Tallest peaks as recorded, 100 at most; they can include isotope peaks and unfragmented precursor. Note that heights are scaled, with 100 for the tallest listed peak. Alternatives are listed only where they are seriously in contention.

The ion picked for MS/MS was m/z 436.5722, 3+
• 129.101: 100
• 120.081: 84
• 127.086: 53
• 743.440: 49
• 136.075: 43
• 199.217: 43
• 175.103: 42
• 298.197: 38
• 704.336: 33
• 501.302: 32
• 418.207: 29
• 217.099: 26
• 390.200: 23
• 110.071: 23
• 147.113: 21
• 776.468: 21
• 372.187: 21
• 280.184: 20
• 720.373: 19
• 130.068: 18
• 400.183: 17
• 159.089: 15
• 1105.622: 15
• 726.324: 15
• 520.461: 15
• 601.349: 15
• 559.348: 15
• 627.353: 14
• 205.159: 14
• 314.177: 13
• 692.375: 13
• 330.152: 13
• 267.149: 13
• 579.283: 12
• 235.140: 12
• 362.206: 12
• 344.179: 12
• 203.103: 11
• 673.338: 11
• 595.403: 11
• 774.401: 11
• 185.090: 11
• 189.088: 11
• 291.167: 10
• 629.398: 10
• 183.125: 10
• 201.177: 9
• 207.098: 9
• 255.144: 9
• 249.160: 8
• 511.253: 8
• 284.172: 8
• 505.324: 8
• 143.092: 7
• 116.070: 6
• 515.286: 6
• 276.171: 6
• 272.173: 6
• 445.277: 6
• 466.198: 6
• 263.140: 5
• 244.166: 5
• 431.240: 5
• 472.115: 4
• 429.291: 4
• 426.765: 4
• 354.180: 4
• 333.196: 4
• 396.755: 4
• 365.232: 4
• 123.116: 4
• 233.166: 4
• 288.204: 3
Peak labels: immonium F 120.081; y1-H2O 129.101; y1 147.113; y3 291.167; y8++ 445.277; y5 501.302; y6 629.398; y7 776.468; y10 1105.622
Peptide: AMSEIFKPISGK (prob. 99%)
Modified residues: none | Calculated monoisotopic mass: 1306.6955 Da | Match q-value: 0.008 | Neutral mass: 1306.695 Da | Order taken from the database: A1-M2, S3-E4, P8-I9, S10-G11

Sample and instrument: Digested with trypsin.